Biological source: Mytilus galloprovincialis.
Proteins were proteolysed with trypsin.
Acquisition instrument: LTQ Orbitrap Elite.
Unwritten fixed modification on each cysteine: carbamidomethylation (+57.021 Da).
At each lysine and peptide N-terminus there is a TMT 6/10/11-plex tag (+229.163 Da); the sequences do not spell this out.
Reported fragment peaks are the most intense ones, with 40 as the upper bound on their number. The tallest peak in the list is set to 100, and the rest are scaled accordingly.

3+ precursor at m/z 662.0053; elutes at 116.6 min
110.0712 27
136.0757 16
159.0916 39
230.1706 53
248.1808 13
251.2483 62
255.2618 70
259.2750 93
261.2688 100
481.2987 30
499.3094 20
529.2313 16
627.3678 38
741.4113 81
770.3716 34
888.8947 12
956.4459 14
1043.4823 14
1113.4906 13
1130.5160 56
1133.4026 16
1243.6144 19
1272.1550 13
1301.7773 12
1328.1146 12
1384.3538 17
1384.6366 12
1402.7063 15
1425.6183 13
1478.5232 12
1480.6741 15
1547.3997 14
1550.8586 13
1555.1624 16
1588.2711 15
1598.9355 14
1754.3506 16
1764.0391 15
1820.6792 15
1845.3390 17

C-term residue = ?
Arginine [R].

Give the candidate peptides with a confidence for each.
APTQNISSWLQCHGR
Probability correct: 99%

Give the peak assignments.
H immonium: 110.0712
W immonium: 159.0916
tag ion: 230.1706
b3-H2O: 481.2987
b3: 499.3094
y4: 529.2313
b4: 627.3678
b5: 741.4113
y6: 770.3716
y7: 956.4459
y8: 1043.4823
y9-NH3: 1113.4906
y9: 1130.5160
y10: 1243.6144

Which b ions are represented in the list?
b3, b4 and b5.

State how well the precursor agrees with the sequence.
m/z (calc) = 662.0055; error = -0.4 ppm.

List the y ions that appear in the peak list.
y4, y6, y7, y8, y9 and y10.